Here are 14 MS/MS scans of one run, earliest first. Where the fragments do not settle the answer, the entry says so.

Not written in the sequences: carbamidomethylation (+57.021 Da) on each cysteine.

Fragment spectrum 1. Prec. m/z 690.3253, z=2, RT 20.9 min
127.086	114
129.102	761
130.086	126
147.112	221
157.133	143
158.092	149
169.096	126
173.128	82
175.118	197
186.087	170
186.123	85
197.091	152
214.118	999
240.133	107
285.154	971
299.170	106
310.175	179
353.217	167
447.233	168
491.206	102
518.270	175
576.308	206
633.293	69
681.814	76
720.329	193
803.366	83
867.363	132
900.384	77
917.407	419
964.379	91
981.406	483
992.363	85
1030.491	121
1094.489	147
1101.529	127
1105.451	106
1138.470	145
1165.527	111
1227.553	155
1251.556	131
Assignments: [(147.11, "y(1) +K"), (310.18, "y(2) +Y"), (447.23, "y(3) +H"), (518.27, "y(4) +A"), (633.29, "y(5) +D"), (720.33, "y(6) +S"), (867.36, "y(7) +M(+15.99)"), (981.41, "y(8) +N"), (491.21, "y(8)++"), (1094.49, "y(9) +I"), (1165.53, "y(10) +A"), (214.12, "b(2) +VN"), (285.15, "b(3) +A"), (129.10, "y(1)-H2O"), (130.09, "y(1)-NH3"), (803.37, "y(7)-CH4SO"), (917.41, "y(8)-CH4SO"), (964.38, "y(8)-NH3"), (1030.49, "y(9)-CH4SO"), (1101.53, "y(10)-CH4SO"), (197.09, "b(2)-NH3"), (186.12, "a(2)"), (158.09, "int. NA-CO"), (186.09, "int. NA"), (299.17, "int. NAI")]
Rank 1: VNAINM(+15.99)SDAHYK as its M+1 isotope [secure]
Matched intensity: 77%

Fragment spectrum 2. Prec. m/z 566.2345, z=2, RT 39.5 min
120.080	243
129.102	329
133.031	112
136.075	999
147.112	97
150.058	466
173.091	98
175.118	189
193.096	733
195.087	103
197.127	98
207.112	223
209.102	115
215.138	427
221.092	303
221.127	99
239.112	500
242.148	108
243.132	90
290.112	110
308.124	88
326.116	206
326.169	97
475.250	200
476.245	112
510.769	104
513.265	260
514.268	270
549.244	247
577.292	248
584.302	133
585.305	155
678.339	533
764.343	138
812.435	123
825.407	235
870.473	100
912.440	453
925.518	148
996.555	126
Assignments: [(150.06, "y(1) +M"), (221.09, "y(2) +A"), (764.34, "b(6)"), (136.08, "imm. Y")]
Rank 1: YDKIEDM(+15.99)AM [uncertain]

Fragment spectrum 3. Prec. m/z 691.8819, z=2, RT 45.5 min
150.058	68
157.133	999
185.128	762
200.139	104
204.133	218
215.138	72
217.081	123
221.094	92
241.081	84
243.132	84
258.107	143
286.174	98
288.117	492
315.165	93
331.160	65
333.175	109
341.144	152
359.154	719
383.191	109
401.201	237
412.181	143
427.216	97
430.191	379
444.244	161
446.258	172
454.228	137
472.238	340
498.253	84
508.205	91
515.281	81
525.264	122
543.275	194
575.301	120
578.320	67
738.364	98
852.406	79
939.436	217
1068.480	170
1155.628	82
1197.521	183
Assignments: [(1155.63, "y(11)"), (578.32, "y(11)++"), (200.14, "a(2)")]
Rank 1: NLPTSTLSLTHAK [uncertain]

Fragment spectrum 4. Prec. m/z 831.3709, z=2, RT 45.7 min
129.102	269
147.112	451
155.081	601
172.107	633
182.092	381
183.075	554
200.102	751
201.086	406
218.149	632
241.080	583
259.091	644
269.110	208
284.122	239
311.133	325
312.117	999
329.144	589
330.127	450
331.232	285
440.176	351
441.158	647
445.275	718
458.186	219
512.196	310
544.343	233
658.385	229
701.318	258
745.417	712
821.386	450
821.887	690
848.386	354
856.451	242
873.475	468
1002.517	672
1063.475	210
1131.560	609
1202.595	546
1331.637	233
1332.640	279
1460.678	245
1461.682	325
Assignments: [(269.11, "y(2) +SY"), (701.32, "b(6)"), (848.39, "b(7) +F"), (1063.48, "b(9) +SQ")]
Rank 1: RQESEAFSQASATSY [favoured]

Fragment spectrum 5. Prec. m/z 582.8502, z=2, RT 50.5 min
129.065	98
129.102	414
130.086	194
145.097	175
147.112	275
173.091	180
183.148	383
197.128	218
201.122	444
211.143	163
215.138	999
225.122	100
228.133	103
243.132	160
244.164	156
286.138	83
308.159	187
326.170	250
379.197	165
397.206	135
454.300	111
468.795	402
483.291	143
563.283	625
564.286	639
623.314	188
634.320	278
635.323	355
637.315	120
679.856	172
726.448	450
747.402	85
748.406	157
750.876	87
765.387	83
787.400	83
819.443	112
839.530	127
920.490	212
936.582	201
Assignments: [(147.11, "y(1) +K"), (244.16, "y(2) +P"), (454.30, "y(4) +PL"), (726.45, "y(7) +SGK"), (839.53, "y(8) +I"), (936.58, "y(9) +P"), (468.80, "y(9)++"), (326.17, "b(3) +DIP"), (129.10, "y(1)-H2O"), (130.09, "y(1)-NH3"), (308.16, "b(3)-H2O"), (201.12, "a(2)"), (483.29, "int. PISGK")]
Rank 1: DIPISGKPLPK [secure]
Matched intensity: 35%

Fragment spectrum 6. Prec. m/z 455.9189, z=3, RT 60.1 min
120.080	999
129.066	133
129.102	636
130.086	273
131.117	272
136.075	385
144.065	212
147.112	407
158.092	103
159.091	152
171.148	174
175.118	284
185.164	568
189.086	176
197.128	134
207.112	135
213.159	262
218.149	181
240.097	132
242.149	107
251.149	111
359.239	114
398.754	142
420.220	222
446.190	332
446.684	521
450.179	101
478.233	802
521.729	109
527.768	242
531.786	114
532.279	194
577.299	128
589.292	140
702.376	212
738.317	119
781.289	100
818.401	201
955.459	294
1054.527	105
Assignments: [(147.11, "y(1) +K"), (218.15, "y(2) +A"), (818.40, "y(8)"), (955.46, "y(9) +H"), (478.23, "y(9)++"), (1054.53, "y(10) +V"), (527.77, "y(10)++"), (577.30, "y(11)++ +V"), (213.16, "b(2) +VL"), (129.10, "y(1)-H2O"), (130.09, "y(1)-NH3"), (185.16, "a(2)"), (242.15, "int. GLA"), (120.08, "imm. F")]
Rank 1: VLVVHD(-18.01)GFEGLAK [favoured]; VLVVHDGFE(-18.01)GLAK [outside chance]
The doubt is over which residue is modified.

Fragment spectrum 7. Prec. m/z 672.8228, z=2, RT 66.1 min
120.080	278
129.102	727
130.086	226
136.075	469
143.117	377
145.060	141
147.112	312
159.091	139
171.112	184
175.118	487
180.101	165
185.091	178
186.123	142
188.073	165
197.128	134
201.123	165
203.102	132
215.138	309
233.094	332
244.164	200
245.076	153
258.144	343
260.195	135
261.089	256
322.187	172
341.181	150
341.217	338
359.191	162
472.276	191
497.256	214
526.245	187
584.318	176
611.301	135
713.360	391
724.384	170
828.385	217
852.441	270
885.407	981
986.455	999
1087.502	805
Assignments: [(175.12, "y(1) +R"), (322.19, "y(2) +F"), (584.32, "y(4) +YV"), (713.36, "y(5) +E"), (828.39, "y(6) +D"), (885.41, "y(7) +G"), (986.46, "y(8) +T"), (1087.50, "y(9) +T"), (145.06, "b(2) +SG"), (258.14, "b(3) +L"), (359.19, "b(4) +T"), (341.18, "b(4)-H2O"), (143.12, "int. GL-CO"), (171.11, "int. GL"), (185.09, "int. TT-H2O"), (197.13, "int. LT-H2O"), (203.10, "int. TT"), (215.14, "int. LT"), (245.08, "int. DE"), (120.08, "imm. F"), (136.08, "imm. Y")]
Rank 1: SGLTTGDEYVFR [secure]
Matched intensity: 62%

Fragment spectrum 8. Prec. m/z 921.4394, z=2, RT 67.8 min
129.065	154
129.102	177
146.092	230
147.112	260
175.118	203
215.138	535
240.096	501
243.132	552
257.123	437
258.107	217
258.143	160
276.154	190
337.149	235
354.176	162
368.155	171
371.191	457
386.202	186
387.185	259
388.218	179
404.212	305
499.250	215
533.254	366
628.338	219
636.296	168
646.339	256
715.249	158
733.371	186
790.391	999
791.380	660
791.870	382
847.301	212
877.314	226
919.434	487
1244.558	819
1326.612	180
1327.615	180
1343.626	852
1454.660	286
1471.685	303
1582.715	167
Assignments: [(147.11, "y(1) +K"), (276.15, "y(2) +E"), (404.21, "y(3) +Q"), (533.25, "y(4) +E"), (646.34, "y(5) +L"), (733.37, "y(6) +S"), (790.39, "y(7) +G"), (919.43, "y(8) +E"), (1244.56, "y(11) +D(-18.01)DL"), (1343.63, "y(12) +V"), (1471.69, "y(13) +Q"), (243.13, "b(2) +LE"), (371.19, "b(3) +Q"), (499.25, "b(4) +Q"), (129.10, "y(1)-H2O"), (258.14, "y(2)-H2O"), (386.20, "y(3)-H2O"), (387.19, "y(3)-NH3"), (1326.61, "y(12)-NH3"), (1454.66, "y(13)-NH3"), (1582.72, "y(14)-NH3"), (215.14, "a(2)"), (240.10, "int. EQ-H2O"), (257.12, "int. QQ"), (258.11, "int. EQ"), (1327.62, "y(12)-NH3 iso1")]
Rank 1: LEQQVD(-18.01)DLEGSLEQEK [uncertain]; LEQQVDD(-18.01)LEGSLEQEK [uncertain]
The doubt is over which residue is modified.

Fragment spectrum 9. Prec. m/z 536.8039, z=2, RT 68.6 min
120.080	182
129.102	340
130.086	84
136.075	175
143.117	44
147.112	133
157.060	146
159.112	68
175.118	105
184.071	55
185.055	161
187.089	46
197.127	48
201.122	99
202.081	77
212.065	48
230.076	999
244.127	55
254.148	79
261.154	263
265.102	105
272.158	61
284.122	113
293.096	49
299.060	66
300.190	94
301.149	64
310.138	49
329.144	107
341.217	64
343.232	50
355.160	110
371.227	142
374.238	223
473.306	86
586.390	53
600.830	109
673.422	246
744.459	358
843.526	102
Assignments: [(147.11, "y(1) +K"), (261.15, "y(2) +N"), (374.24, "y(3) +I"), (473.31, "y(4) +V"), (586.39, "y(5) +L"), (673.42, "y(6) +S"), (744.46, "y(7) +A"), (843.53, "y(8) +V"), (230.08, "b(2) +N(+0.98)N"), (329.14, "b(3) +V"), (129.10, "y(1)-H2O"), (130.09, "y(1)-NH3"), (244.13, "y(2)-NH3"), (212.07, "b(2)-H2O"), (202.08, "a(2)"), (301.15, "a(3)"), (201.12, "int. SL"), (254.15, "int. ASL-H2O"), (272.16, "int. ASL"), (300.19, "int. SLV"), (371.23, "int. VASL")]
Rank 1: N(+0.98)NVASLVINK [uncertain]; NN(+0.98)VASLVINK [outside chance]
The doubt is over which residue is modified.

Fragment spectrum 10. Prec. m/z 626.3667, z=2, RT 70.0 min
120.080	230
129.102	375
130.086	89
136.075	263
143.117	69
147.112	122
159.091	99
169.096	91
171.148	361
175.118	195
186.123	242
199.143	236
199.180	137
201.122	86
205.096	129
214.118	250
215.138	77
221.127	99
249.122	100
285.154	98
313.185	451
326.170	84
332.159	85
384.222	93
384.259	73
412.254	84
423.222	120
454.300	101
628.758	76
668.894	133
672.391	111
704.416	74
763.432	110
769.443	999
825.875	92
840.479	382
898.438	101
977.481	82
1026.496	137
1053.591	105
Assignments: [(147.11, "y(1) +K"), (672.39, "y(6)"), (769.44, "y(7) +P"), (840.48, "y(8) +A"), (1053.59, "y(10) +NV"), (199.14, "b(2) +VV"), (313.19, "b(3) +N"), (412.25, "b(4) +V"), (129.10, "y(1)-H2O"), (130.09, "y(1)-NH3"), (171.15, "a(2)"), (384.26, "a(4)"), (169.10, "int. AP"), (186.12, "int. VN-CO"), (201.12, "int. LS"), (214.12, "int. VN"), (285.15, "int. NVA"), (326.17, "int. PLD"), (384.22, "int. VNVA"), (423.22, "int. PPLD")]
Rank 1: VVNVAPPLDLSK [secure]
Matched intensity: 65%

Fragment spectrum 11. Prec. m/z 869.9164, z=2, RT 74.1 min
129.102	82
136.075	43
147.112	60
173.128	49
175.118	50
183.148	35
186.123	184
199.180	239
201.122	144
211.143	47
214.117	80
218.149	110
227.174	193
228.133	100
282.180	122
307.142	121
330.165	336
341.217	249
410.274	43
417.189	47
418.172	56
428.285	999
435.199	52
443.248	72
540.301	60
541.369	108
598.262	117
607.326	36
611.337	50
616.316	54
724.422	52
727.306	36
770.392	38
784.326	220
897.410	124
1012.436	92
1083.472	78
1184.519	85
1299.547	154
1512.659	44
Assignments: [(147.11, "y(1) +K"), (307.14, "y(2) +C"), (435.20, "y(3) +Q"), (598.26, "y(4) +Y"), (727.31, "y(5) +E"), (784.33, "y(6) +G"), (897.41, "y(7) +I"), (1012.44, "y(8) +D"), (1083.47, "y(9) +A"), (1184.52, "y(10) +T"), (1299.55, "y(11) +D"), (1512.66, "y(13) +NV"), (227.17, "b(2) +IL"), (341.22, "b(3) +N"), (129.10, "y(1)-H2O"), (417.19, "y(3)-H2O"), (418.17, "y(3)-NH3"), (199.18, "a(2)"), (186.12, "int. NV-CO"), (214.12, "int. NV"), (228.13, "int. LN"), (136.08, "imm. Y")]
Rank 1: ILNVDTADIGEYQCK [secure]
Matched intensity: 50%

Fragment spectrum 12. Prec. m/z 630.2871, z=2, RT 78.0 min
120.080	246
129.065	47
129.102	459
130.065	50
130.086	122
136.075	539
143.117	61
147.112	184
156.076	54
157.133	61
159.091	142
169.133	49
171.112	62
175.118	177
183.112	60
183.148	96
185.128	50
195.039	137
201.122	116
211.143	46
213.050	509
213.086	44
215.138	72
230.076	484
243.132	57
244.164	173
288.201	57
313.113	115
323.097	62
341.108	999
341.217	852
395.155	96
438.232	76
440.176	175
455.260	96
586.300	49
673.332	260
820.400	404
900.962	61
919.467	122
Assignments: [(147.11, "y(1) +K"), (244.16, "y(2) +P"), (341.22, "y(3) +P"), (455.26, "y(4) +N"), (586.30, "y(5) +M"), (673.33, "y(6) +S"), (820.40, "y(7) +F"), (919.47, "y(8) +V"), (213.05, "b(2) +D(-18.01)D"), (341.11, "b(3) +Q"), (440.18, "b(4) +V"), (129.10, "y(1)-H2O"), (130.09, "y(1)-NH3"), (438.23, "y(4)-NH3"), (195.04, "b(2)-H2O"), (323.10, "b(3)-H2O"), (313.11, "a(3)"), (120.08, "imm. F")]
Rank 1: D(-18.01)DQVFSMNPPK [uncertain]; DD(-18.01)QVFSMNPPK [uncertain]
The doubt is over which residue is modified.

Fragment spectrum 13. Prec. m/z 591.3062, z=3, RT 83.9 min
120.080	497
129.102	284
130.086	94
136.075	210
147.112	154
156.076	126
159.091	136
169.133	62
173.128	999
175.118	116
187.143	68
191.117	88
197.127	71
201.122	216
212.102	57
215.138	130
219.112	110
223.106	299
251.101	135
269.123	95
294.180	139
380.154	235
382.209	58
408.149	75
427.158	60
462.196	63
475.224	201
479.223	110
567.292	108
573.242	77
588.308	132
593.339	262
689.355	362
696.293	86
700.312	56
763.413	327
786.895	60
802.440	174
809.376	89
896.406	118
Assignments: [(147.11, "y(1) +K"), (294.18, "y(2) +F"), (567.29, "y(4) +SW"), (763.41, "y(6) +PV"), (382.21, "y(6)++"), (201.12, "b(2) +TV"), (896.41, "b(8)"), (129.10, "y(1)-H2O"), (130.09, "y(1)-NH3"), (173.13, "a(2)"), (169.13, "int. PV-CO"), (197.13, "int. PV"), (120.08, "imm. F"), (159.09, "imm. W")]
Rank 1: TVELSHDNIPVSWFK [probable]
Matched intensity: 48%

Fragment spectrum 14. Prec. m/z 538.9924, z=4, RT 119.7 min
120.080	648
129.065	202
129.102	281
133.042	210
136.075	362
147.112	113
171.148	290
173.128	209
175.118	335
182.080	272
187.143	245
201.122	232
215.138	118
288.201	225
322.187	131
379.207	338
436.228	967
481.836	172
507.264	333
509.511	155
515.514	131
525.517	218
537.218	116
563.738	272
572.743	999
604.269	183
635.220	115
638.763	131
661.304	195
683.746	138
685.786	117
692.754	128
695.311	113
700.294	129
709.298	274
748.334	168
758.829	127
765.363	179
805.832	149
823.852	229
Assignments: [(175.12, "y(1) +R"), (322.19, "y(2) +F"), (379.21, "y(3) +G"), (436.23, "y(4) +G"), (507.26, "y(5) +A"), (765.36, "y(8) +SGN"), (805.83, "y(15)++"), (129.07, "b(2) +AG"), (661.30, "y(7)-NH3"), (748.33, "y(8)-NH3"), (120.08, "imm. F")]
Rank 1: AGTLSITEFADMLSGNAGGFR and a calcium ion in place of two protons (+37.947 Da), position not fixed by the fragments [uncertain]

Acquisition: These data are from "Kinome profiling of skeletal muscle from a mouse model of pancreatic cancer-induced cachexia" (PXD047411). The analysed material came from Mus musculus. The study examines how pancreatic cancer-induced cachexia changes the active kinome of skeletal muscle. Mice received orthotopic pancreatic cancer cells or a sham surgery. Quadriceps muscle was collected when tumour-bearing mice showed cachexia and was profiled by kinase inhibitor bead enrichment and LC-MS/MS. Recorded for this sample: strain: C57BL/6J; material: quadriceps muscle; extract: multiplexed kinase inhibitor bead enrichment. Peptides were produced with trypsin as the protease. Fragmentation was carried out by HCD, with Q Exactive HF as the instrument.